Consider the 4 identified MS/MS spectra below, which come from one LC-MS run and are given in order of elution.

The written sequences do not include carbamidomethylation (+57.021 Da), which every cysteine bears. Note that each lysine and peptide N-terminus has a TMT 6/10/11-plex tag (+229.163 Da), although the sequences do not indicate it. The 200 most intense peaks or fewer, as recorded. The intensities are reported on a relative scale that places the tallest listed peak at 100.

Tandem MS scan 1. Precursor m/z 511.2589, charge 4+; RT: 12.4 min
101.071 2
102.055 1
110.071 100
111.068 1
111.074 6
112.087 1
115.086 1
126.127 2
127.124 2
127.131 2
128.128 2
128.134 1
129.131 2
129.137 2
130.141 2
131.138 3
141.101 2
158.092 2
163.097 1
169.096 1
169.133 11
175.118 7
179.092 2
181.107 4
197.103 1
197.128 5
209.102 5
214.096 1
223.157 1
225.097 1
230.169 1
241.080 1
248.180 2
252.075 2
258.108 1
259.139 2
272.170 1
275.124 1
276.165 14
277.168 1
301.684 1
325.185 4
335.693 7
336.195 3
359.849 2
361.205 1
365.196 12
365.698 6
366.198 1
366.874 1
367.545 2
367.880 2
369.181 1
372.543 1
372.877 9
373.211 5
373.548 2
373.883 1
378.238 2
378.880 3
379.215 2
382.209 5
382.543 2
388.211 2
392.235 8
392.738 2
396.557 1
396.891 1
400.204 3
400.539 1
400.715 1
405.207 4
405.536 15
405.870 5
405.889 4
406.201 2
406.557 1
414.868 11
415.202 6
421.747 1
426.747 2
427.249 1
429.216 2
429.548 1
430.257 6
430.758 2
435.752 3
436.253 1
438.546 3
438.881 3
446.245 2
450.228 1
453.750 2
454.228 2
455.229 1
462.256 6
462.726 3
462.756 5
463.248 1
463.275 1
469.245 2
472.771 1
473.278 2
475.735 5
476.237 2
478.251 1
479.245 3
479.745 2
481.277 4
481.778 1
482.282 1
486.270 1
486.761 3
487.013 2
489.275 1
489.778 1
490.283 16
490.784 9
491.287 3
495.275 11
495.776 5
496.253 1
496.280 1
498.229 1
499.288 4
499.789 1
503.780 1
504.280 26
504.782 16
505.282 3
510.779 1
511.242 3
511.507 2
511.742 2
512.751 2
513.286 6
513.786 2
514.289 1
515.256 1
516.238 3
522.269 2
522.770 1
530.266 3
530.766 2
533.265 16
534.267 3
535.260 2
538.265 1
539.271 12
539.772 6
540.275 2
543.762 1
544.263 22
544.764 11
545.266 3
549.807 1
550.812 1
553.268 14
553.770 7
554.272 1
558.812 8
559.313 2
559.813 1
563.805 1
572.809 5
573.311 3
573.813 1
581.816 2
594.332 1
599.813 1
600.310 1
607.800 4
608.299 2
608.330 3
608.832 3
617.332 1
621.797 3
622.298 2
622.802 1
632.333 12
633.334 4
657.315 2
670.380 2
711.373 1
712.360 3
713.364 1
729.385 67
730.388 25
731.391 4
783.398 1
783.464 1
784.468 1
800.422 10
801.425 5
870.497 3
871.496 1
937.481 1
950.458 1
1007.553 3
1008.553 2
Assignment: RSQS[Phospho]LSHHAPVQETR
Estimated probability: 0.90
Alternatives: RS[Phospho]QSLSHHAPVQETR [0.10]
The doubt is over which residue is modified.
Calculated monoisotopic mass: 2041.0057 Da
Backbone bonds with an ion: 8 of 14
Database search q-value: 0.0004
Protein: Cordon-bleu protein-like 1b (cobll1b, A0A8M6Z2T6)
Organism: Danio rerio
Order not shown by the fragments: R1-H7
Identified fragments, taking the likeliest candidate:
101.071,imm(Q)
102.055,imm(E)
110.071,imm(H)
111.074,imm(H) isotope
112.087,imm(R-NH3)
126.127,reporter
127.124,reporter
127.131,reporter
128.128,reporter
128.134,reporter
129.131,reporter
129.137,reporter
130.141,reporter
131.138,reporter
141.101,internal AP-CO
158.092,y1-NH3
169.096,internal AP
169.133,internal PV-CO
175.118,y1
181.107,internal HA-CO
197.103,internal SH-CO
197.128,internal PV
209.102,internal HA
225.097,internal SH
230.169,cleaved tag
258.108,internal QE
259.139,y2-NH3
275.124,internal HH
276.165,y2
277.168,y2 isotope
325.185,internal PVQ
335.693,b4-H3PO4²⁺
336.195,b4-H3PO4²⁺ isotope
365.196,y6²⁺
365.698,y6²⁺ isotope
366.198,y6²⁺ 2nd isotope
369.181,b7³⁺
392.235,b5-H3PO4²⁺
392.738,b5-H3PO4²⁺ isotope
400.715,y7²⁺
405.207,y3
414.868,b8³⁺
415.202,b8³⁺ isotope
435.752,b6-H3PO4²⁺
436.253,b6-H3PO4²⁺ isotope
438.546,b9³⁺
438.881,b9³⁺ isotope
454.228,internal PVQE
455.229,internal PVQE isotope
469.245,y8²⁺
475.735,b6-H2O²⁺
476.237,b6-H2O²⁺ isotope
486.761,precursor-H3PO4⁴⁺
487.013,precursor-H3PO4⁴⁺ isotope
504.280,b7-H3PO4²⁺
504.782,b7-H3PO4²⁺ isotope
505.282,b7-H3PO4²⁺ 2nd isotope
515.256,y4-H2O
516.238,y4-NH3
533.265,y4
534.267,y4 isotope
544.263,b7-H2O²⁺
544.764,b7-H2O²⁺ isotope
545.266,b7-H2O²⁺ 2nd isotope
553.268,b7²⁺
553.770,b7²⁺ isotope
554.272,b7²⁺ 2nd isotope
572.809,b8-H3PO4²⁺
573.311,b8-H3PO4²⁺ isotope
573.813,b8-H3PO4²⁺ 2nd isotope
608.330,b9-H3PO4²⁺
608.832,b9-H3PO4²⁺ isotope
621.797,b8²⁺
622.298,b8²⁺ isotope
622.802,b8²⁺ 2nd isotope
632.333,y5
633.334,y5 isotope
657.315,b9²⁺
670.380,b4-H3PO4
711.373,y6-H2O
712.360,y6-NH3
713.364,y6-NH3 isotope
729.385,y6
730.388,y6 isotope
731.391,y6 2nd isotope
783.398,y7-NH3
783.464,b5-H3PO4
784.468,b5-H3PO4 isotope
800.422,y7
801.425,y7 isotope
870.497,b6-H3PO4
871.496,b6-H3PO4 isotope
937.481,y8
950.458,b6-H2O
1007.553,b7-H3PO4
1008.553,b7-H3PO4 isotope

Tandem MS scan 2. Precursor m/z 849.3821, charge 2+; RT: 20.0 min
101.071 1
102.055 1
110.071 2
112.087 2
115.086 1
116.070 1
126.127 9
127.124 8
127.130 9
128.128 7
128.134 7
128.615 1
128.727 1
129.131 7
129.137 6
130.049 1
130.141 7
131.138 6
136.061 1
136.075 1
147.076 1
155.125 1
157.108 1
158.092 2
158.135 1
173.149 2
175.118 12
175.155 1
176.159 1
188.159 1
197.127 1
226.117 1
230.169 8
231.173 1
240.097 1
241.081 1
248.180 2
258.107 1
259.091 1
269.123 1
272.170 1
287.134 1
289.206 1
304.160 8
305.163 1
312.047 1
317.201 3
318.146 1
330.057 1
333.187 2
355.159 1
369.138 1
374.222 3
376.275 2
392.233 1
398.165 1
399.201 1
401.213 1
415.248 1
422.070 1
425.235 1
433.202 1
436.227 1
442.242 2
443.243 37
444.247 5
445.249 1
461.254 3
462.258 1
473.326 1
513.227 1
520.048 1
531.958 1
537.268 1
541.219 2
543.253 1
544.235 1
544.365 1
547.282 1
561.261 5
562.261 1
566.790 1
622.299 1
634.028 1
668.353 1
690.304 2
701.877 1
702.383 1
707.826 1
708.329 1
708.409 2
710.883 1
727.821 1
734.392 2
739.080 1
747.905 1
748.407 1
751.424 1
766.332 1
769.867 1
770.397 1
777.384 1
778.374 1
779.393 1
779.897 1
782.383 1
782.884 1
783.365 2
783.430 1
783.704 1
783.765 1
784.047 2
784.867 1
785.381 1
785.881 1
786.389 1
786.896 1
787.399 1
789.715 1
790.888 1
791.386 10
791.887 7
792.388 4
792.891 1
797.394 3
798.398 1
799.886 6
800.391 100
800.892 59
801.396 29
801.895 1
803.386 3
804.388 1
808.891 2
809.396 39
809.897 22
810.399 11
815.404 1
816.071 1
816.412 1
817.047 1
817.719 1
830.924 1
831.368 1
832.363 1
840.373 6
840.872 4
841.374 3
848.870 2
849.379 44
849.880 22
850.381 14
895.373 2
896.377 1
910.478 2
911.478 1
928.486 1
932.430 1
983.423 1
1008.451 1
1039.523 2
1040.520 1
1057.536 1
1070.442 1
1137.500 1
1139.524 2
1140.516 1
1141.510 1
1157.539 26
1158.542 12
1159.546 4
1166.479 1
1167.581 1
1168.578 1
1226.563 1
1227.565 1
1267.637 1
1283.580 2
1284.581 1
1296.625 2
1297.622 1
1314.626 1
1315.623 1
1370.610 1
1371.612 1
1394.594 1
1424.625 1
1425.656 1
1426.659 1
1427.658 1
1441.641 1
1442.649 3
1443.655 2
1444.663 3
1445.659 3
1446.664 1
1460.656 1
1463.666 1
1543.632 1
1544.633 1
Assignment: SGS[Phospho]PQEIEQEER
Estimated probability: 0.99
Calculated monoisotopic mass: 1696.7508 Da
Backbone bonds with an ion: 10 of 11
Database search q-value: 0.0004
Protein: Ribosomal oxygenase 2 isoform X1 (riox2, A0AC58GIV8)
Organism: Danio rerio
Order not shown by the fragments: P4-Q5
Identified fragments:
101.071,imm(Q)
102.055,imm(E)
112.087,imm(R-NH3)
126.127,reporter
127.124,reporter
127.130,reporter
128.128,reporter
128.134,reporter
129.131,reporter
129.137,reporter
130.141,reporter
131.138,reporter
157.108,y1-H2O
158.092,y1-NH3
175.118,y1
226.117,internal PQ
230.169,cleaved tag
231.173,cleaved tag isotope
240.097,internal QE-H2O
241.081,internal EE-H2O
258.107,internal QE
259.091,internal EE
287.134,y2-NH3
289.206,a1
304.160,y2
305.163,y2 isotope
317.201,b1
355.159,internal PQE
374.222,b2
433.202,y3
443.243,b3-H3PO4
444.247,b3-H3PO4 isotope
445.249,b3-H3PO4 2nd isotope
513.227,a3
541.219,b3
543.253,y4-H2O
544.235,y4-NH3
561.261,y4
562.261,y4 isotope
668.353,b5-H3PO4
690.304,y5
766.332,b5
785.381,y6-H2O
797.394,b6-H3PO4
798.398,b6-H3PO4 isotope
800.391,precursor-H3PO4²⁺
800.892,precursor-H3PO4²⁺ isotope
801.396,precursor-H3PO4²⁺ 2nd isotope
801.895,precursor-H3PO4²⁺ 3rd isotope
803.386,y6
804.388,y6 isotope
840.373,precursor-H2O²⁺
840.872,precursor-H2O²⁺ isotope
841.374,precursor-H2O²⁺ 2nd isotope
849.379,precursor²⁺
849.880,precursor²⁺ isotope
850.381,precursor²⁺ 2nd isotope
895.373,b6
896.377,b6 isotope
910.478,b7-H3PO4
911.478,b7-H3PO4 isotope
932.430,y7
1008.451,b7
1039.523,b8-H3PO4
1040.520,b8-H3PO4 isotope
1137.500,b8
1139.524,y9-H2O
1157.539,y9
1158.542,y9 isotope
1159.546,y9 2nd isotope
1167.581,b9-H3PO4
1168.578,b9-H3PO4 isotope
1226.563,y10-H3PO4
1227.565,y10-H3PO4 isotope
1283.580,y11-H3PO4
1284.581,y11-H3PO4 isotope
1296.625,b10-H3PO4
1297.622,b10-H3PO4 isotope
1394.594,b10
1425.656,b11-H3PO4
1426.659,b11-H3PO4 isotope
1427.658,b11-H3PO4 2nd isotope

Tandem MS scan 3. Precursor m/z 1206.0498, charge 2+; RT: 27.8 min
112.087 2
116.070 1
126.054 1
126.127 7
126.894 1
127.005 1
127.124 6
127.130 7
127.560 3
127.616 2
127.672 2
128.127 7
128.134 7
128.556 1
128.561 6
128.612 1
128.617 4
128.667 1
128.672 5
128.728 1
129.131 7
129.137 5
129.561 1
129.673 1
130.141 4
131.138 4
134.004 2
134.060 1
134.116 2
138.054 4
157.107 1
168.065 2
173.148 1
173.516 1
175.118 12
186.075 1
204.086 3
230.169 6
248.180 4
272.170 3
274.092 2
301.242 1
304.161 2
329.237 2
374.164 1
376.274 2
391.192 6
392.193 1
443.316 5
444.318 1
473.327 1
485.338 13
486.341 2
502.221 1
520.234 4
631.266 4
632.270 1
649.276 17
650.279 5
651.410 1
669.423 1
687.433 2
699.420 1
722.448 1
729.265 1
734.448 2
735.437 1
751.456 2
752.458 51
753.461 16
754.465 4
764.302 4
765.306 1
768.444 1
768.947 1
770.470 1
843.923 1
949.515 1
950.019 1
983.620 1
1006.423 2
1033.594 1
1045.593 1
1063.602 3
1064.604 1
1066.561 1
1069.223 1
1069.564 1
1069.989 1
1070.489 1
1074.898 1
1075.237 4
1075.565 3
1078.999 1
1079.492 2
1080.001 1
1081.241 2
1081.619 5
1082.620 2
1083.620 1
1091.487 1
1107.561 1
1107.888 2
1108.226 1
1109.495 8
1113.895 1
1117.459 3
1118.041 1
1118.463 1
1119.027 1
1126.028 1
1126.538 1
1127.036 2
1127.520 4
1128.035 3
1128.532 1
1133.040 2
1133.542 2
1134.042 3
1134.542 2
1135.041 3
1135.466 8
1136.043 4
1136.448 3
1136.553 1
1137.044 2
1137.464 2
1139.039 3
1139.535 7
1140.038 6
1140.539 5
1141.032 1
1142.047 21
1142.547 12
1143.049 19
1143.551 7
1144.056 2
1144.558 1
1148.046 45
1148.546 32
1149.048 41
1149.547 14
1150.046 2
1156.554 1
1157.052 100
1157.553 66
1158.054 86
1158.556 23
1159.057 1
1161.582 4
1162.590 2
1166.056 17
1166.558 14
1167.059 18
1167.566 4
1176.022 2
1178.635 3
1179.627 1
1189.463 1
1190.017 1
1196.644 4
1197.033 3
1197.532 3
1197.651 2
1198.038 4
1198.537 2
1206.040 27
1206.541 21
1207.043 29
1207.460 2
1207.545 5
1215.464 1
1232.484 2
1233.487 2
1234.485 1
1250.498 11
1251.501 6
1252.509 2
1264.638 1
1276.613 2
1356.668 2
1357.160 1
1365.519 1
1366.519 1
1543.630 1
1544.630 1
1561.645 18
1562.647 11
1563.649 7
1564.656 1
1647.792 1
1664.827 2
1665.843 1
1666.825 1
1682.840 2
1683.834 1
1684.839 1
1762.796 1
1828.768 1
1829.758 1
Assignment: VRPST[Phospho]PVDDELEDEESER
Estimated probability: 0.98
Calculated monoisotopic mass: 2410.0740 Da
Backbone bonds with an ion: 14 of 17
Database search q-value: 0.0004
Protein: Histone-lysine N-methyltransferase SETD1B-A (setd1ba, Q1LY77)
Organism: Danio rerio
Order not shown by the fragments: P3-S4, P6-V7, L11-E12
Identified fragments:
112.087,imm(R-NH3)
126.127,reporter
127.124,reporter
127.130,reporter
128.127,reporter
128.134,reporter
129.131,reporter
129.137,reporter
130.141,reporter
131.138,reporter
157.107,y1-H2O
175.118,y1
230.169,cleaved tag
301.242,a1
304.161,y2
329.237,b1
374.164,y3-NH3
391.192,y3
392.193,y3 isotope
485.338,b2
486.341,b2 isotope
502.221,y4-H2O
520.234,y4
631.266,y5-H2O
632.270,y5-H2O isotope
649.276,y5
650.279,y5 isotope
651.410,b4-H2O
669.423,b4
752.458,b5-H3PO4
753.461,b5-H3PO4 isotope
754.465,b5-H3PO4 2nd isotope
764.302,y6
765.306,y6 isotope
1006.423,y8
1063.602,b8-H3PO4
1064.604,b8-H3PO4 isotope
1069.989,b17-H3PO4²⁺
1070.489,b17-H3PO4²⁺ isotope
1117.459,y9-H2O
1118.463,y9-H2O isotope
1135.466,y9
1157.052,precursor-H3PO4²⁺
1157.553,precursor-H3PO4²⁺ isotope
1158.054,precursor-H3PO4²⁺ 2nd isotope
1158.556,precursor-H3PO4²⁺ 3rd isotope
1161.582,b8
1162.590,b8 isotope
1178.635,b9-H3PO4
1197.033,precursor-H2O²⁺
1197.532,precursor-H2O²⁺ isotope
1198.038,precursor-H2O²⁺ 2nd isotope
1198.537,precursor-H2O²⁺ 3rd isotope
1206.040,precursor²⁺
1206.541,precursor²⁺ isotope
1207.043,precursor²⁺ 2nd isotope
1207.545,precursor²⁺ 3rd isotope
1232.484,y10-H2O
1233.487,y10-H2O isotope
1234.485,y10-H2O 2nd isotope
1250.498,y10
1251.501,y10 isotope
1252.509,y10 2nd isotope
1276.613,b9
1365.519,y11
1366.519,y11 isotope
1543.630,y13-H2O
1544.630,y13-H2O isotope
1561.645,y13
1562.647,y13 isotope
1563.649,y13 2nd isotope
1564.656,y13 3rd isotope
1664.827,b13-H3PO4
1665.843,b13-H3PO4 isotope
1762.796,b13
1828.768,y16-H3PO4
1829.758,y16-H3PO4 isotope

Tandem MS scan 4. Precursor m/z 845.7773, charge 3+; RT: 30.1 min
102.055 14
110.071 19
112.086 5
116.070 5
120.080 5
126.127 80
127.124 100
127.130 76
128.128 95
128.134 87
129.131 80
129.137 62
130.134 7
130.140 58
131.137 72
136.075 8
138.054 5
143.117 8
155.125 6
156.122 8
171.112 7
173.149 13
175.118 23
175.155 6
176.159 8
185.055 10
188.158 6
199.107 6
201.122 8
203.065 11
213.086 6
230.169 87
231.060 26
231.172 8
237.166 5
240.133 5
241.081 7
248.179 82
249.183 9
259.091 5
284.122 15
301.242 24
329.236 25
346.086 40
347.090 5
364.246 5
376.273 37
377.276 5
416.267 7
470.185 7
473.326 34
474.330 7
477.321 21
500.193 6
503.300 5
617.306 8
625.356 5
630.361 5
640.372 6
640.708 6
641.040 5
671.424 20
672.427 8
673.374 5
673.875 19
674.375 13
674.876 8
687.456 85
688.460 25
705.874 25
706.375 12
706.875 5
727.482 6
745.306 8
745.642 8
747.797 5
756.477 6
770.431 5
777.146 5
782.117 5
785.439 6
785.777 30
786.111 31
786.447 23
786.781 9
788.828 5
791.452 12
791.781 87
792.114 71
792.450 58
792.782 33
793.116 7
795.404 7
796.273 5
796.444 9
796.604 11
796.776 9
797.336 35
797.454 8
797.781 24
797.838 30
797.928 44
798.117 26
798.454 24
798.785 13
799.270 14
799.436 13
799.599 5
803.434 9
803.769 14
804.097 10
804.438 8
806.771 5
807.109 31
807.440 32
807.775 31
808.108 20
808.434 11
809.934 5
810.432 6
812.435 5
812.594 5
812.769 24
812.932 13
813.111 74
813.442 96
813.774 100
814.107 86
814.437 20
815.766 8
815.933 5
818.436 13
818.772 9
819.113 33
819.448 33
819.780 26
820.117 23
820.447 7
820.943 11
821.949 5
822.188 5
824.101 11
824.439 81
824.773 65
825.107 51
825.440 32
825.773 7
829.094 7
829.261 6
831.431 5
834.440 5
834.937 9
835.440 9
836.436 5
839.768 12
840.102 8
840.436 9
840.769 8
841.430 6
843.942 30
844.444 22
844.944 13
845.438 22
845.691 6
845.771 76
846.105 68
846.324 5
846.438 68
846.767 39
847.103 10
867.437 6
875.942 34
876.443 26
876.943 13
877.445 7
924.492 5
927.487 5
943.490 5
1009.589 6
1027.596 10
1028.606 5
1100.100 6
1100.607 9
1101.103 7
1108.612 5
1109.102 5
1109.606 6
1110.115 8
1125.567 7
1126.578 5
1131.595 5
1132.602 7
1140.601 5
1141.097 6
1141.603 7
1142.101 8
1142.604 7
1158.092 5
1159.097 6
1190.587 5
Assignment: VSSM[Oxidation]GMGTGKPSSS[Phospho]PITK
Estimated probability: 0.90
Alternatives: VSSM[Oxidation]GMGTGKPSS[Phospho]SPITK [0.05]
The doubt is over which residue is modified.
Calculated monoisotopic mass: 2534.3094 Da
Backbone bonds with an ion: 10 of 17
Protein: Mediator of RNA polymerase II transcription subunit 1 (med1, A0A8M9PXG2)
Organism: Danio rerio
Order not shown by the fragments: G5-G7, G9-K10, P11-S14, P15-I16
Identified fragments, taking the likeliest candidate:
126.127,reporter
127.124,reporter
127.130,reporter
128.128,reporter
128.134,reporter
129.131,reporter
129.137,reporter
130.134,reporter
130.140,reporter
131.137,reporter
230.169,cleaved tag
231.172,cleaved tag isotope
301.242,a1
329.236,b1
376.273,y1
377.276,y1 isotope
416.267,b2
477.321,y2
503.300,b3
687.456,y4
688.460,y4 isotope
705.874,b10²⁺
706.375,b10²⁺ isotope
706.875,b10²⁺ 2nd isotope
756.477,y5-H3PO4
770.431,y10²⁺
812.435,y11-NH3²⁺
813.111,precursor-H3PO4³⁺
813.442,precursor-H3PO4³⁺ isotope
813.774,precursor-H3PO4³⁺ 2nd isotope
814.107,precursor-H3PO4³⁺ 3rd isotope
820.943,y11²⁺
824.439,precursor-CH4SO³⁺
824.773,precursor-CH4SO³⁺ isotope
825.107,precursor-CH4SO³⁺ 2nd isotope
825.440,precursor-CH4SO³⁺ 3rd isotope
839.768,precursor-H2O³⁺
840.102,precursor-H2O³⁺ isotope
840.436,precursor-H2O³⁺ 2nd isotope
840.769,precursor-H2O³⁺ 3rd isotope
845.771,precursor³⁺
846.105,precursor³⁺ isotope
846.438,precursor³⁺ 2nd isotope
846.767,precursor³⁺ 3rd isotope
875.942,b14-H3PO4²⁺
876.443,b14-H3PO4²⁺ isotope
876.943,b14-H3PO4²⁺ 2nd isotope
877.445,b14-H3PO4²⁺ 3rd isotope
943.490,y14²⁺
1027.596,y8-H3PO4
1028.606,y8-H3PO4 isotope
1125.567,y8
1126.578,y8 isotope

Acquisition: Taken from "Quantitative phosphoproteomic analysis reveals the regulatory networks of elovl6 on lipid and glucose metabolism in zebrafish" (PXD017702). organism=Danio rerio. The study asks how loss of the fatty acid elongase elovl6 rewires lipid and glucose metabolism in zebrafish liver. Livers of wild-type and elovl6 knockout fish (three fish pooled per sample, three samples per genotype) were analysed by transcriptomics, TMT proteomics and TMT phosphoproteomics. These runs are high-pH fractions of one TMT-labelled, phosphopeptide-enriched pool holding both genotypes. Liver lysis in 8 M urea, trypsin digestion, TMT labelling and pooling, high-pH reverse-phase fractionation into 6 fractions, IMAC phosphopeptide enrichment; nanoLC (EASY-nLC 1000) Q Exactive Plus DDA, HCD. For digestion, trypsin was used. Acquisition: HCD on Q Exactive Plus.